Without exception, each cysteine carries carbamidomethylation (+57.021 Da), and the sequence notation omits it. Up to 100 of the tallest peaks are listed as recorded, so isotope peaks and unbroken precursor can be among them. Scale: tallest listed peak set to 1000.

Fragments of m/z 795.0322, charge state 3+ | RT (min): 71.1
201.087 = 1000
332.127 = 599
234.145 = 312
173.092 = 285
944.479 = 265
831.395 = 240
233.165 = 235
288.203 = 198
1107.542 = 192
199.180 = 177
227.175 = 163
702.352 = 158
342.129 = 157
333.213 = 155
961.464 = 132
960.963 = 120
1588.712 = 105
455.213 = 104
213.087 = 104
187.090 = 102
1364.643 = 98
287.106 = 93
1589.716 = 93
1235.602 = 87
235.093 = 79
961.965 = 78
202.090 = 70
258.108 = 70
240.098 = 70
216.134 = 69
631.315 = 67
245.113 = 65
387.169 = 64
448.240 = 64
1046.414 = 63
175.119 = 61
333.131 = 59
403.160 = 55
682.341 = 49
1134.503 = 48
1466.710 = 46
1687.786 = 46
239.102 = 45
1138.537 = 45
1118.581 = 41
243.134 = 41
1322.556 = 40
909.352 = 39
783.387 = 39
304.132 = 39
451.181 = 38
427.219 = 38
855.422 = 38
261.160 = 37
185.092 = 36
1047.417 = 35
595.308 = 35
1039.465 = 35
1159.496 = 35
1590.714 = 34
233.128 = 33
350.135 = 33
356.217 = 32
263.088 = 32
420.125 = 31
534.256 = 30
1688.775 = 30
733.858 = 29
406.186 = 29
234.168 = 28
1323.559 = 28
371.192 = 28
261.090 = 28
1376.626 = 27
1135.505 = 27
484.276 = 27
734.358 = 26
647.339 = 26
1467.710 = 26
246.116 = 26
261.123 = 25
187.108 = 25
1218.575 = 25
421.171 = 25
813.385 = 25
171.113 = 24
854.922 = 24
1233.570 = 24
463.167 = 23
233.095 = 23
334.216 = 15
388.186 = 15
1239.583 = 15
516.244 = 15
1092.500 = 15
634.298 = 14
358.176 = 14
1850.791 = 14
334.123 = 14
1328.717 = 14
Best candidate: AEMMPDELPDRSEVTSFDVSK, confident, 99%
Modified residues: none
Formula: C100H159N25O38S2
Calculated mass: 2382.0719 Da
Matched intensity: 46%
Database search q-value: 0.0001
Stretches of unproven order: A1-E2, P5-D6, E7-L8, P9-V14, S20-K21
Matched peaks:
201.087: b2
332.127: b3
234.145: y2
173.092: a2
342.129: int. PDE
333.213: y3
961.464: y17^2+ M+1
960.963: y17^2+
455.213: int. PDEL
961.965: y17^2+ M+2
202.090: b2 M+1
216.134: y2-H2O
448.240: y4
333.131: b3 M+1
682.341: y6
1466.710: y13
783.387: y7
304.132: a3
451.181: int. TSFD
855.422: y15^2+ M+1
595.308: y5
350.135: int. SFD
733.858: y13^2+
734.358: y13^2+ M+1
1467.710: y13 M+1
854.922: y15^2+
463.167: b4
334.216: y3 M+1

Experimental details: Digested with trypsin. The data come from Q Exactive.